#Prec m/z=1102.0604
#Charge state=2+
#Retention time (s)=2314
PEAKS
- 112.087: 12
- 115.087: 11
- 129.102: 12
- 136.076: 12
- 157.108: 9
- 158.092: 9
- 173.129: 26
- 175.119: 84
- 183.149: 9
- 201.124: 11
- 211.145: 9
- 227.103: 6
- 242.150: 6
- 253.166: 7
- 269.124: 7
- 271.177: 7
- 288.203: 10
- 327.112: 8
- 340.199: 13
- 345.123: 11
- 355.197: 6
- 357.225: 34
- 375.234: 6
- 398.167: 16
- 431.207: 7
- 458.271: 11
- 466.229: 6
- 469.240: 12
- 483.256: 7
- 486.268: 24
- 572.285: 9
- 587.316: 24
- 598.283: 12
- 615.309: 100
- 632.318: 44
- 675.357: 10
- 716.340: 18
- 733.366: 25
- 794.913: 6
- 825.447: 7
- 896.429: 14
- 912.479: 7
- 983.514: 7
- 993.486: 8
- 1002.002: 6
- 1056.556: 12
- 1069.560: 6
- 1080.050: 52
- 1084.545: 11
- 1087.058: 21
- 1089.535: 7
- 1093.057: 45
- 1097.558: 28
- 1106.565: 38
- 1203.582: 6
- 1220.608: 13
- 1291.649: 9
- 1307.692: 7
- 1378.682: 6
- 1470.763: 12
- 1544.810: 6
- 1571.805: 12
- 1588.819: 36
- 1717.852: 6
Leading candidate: SIREEPLSANPLYTPSC[Carbamidomethyl]LR
Assignment confidence: 0.99
Next best: n/a
Monoisotopic mass: 2202.1103 Da
Error: -1.8 ppm
Bond coverage: 13 of 18
Observed mass: 2202.106 Da
Residues the ladder does not order: S1-I2, P6-L7, P11-L12, P15-C17
Ion assignments: 615.309 is b_5 | 175.119 is y_1 | 1093.057 is parent-H2O 2+ | 632.318 is y_5 | 1106.565 is y_9 | 1588.819 is y_14 | 357.225 is b_3 | 1097.558 is b_10 | 173.129 is a_2 | 733.366 is y_6 | 587.316 is a_5 | 486.268 is b_4 | 716.340 is y_6-NH3 | 896.429 is y_7 | 1220.608 is y_10 | 340.199 is b_3-NH3 | 112.087 is immonium R-NH3 | 469.240 is b_4-NH3 | 136.076 is immonium Y | 1571.805 is b_14 | 1470.763 is b_13 | 598.283 is b_5-NH3 | 201.124 is b_2 | 345.123 is int(PSC[Carbamidomethyl]) | 458.271 is a_4 | 288.203 is y_2 | 158.092 is y_1-NH3 | 1291.649 is y_11 | 157.108 is y_1-H2O | 211.145 is int(PL) | 183.149 is int(PL-CO) | 327.112 is int(PSC[Carbamidomethyl]-H2O) | 993.486 is y_17-NH3 2+ | 483.256 is b_9-H2O 2+ | 431.207 is y_3-NH3 | 825.447 is b_7 | 912.479 is b_8 | 983.514 is b_9 | 271.177 is y_2-NH3 | 1307.692 is b_12 | 1089.535 is y_9-NH3 | 1717.852 is y_15 | 1069.560 is a_10 | 1378.682 is y_12 | 1203.582 is y_10-NH3 | 1002.002 is y_17 2+ | 794.913 is y_14 2+ | 227.103 is int(EP)

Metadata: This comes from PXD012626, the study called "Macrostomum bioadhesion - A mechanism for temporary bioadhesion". organism=Macrostomum lignano. Recorded for this sample: strain: DV1. The proteins had been digested by trypsin. The fragmentation method was HCD, and the measurements were made on Q Exactive.